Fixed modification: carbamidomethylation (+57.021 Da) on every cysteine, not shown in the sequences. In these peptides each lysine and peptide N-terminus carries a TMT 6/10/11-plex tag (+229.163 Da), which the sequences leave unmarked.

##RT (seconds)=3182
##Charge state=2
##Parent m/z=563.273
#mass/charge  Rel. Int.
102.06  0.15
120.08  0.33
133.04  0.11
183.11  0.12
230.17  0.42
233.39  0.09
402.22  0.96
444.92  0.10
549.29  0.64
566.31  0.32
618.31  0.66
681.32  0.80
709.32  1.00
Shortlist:
  GDFCIEVG (40%)
Precursor neutral mass: 1124.531 Da
Interpreted peaks: 402.22: b2 | 549.29: b3 | 709.32: b4 | 681.32: a4 | 102.06: Imm-E | 120.08: Imm-F | 133.04: Imm-C(cam) | 230.17: intact tag

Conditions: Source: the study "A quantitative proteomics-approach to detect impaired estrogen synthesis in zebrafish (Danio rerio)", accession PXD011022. The sample is from Danio rerio. Experimental condition: material: liver; time: 21 days exposure. The digestion used trypsin. The instrument was Q Exactive.